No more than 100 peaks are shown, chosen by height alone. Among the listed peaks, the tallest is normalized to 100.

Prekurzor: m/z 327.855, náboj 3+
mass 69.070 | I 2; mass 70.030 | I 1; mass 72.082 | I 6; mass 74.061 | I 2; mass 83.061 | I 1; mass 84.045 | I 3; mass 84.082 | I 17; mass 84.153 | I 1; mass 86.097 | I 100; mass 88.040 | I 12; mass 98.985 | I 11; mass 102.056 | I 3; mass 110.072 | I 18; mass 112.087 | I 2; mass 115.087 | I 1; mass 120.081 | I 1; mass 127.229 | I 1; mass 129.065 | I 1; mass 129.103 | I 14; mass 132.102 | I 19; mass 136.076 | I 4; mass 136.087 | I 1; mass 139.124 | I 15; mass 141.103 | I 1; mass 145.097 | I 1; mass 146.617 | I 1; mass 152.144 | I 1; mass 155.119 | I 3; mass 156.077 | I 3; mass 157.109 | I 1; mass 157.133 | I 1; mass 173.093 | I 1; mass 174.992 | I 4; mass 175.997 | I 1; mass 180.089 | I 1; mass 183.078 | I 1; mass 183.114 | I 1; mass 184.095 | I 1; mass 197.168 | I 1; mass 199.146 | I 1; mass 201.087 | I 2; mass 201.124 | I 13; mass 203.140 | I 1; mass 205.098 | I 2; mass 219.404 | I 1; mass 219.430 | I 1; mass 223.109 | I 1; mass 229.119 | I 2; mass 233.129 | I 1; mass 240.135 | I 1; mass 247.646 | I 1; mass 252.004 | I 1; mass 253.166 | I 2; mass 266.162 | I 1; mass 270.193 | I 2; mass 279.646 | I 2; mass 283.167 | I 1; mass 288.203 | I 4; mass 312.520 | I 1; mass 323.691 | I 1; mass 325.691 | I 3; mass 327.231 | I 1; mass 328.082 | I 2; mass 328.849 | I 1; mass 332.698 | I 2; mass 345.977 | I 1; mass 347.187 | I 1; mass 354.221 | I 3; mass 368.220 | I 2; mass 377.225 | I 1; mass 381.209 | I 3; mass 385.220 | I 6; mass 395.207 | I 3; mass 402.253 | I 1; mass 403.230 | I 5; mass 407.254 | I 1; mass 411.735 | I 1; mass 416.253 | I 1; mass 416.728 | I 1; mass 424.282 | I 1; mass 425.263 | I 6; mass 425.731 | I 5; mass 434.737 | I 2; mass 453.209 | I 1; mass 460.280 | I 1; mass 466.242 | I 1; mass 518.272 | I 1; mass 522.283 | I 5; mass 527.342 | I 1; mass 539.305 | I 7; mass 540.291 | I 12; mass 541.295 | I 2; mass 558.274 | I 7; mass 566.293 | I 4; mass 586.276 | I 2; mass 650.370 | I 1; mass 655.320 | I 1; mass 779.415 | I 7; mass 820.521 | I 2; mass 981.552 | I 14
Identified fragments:
y1 +L	132.10
y2 +A	203.14
y4 +KE	460.28
y6++ +RH	377.23
b2 +DL	229.12
b3 +R	385.22
b4 +H	522.28
b5 +K	650.37
b5++	325.69
b6 +E	779.42
b7++ +A	425.73
y6-H2O++	368.22
b6-H2O++	381.21
b7-H2O++	416.73
a1	88.04
a2	201.12
prec	981.55
EA-CO internal	173.09
EA-H2O internal	183.08
EA internal	201.09
HK internal	266.16
LR internal	270.19
HKE internal	395.21
LRH internal	407.25
HKEA internal	466.24
imm(E-H2O)	84.05
imm(K-NH3)	84.08
imm(L/I)	86.10
imm(E)	102.06
imm(H)	110.07
imm(R-NH3)	112.09
Putative peptide: DLRHKEAL
Conf.: very high, 99%
Calculated monoisotopic mass: 980.5403 Da
Backbone bonds with an ion: 6 of 7
Source protein: Centrosomal protein of 295 kDa (CEP295, Q9C0D2)

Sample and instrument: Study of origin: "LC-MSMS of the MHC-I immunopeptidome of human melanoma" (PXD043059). The sample under study is from Homo sapiens. The sample: extract: MHC class I immunoprecipitated peptides. The samples were not digested with a protease. The instrument in this experiment was orbitrap.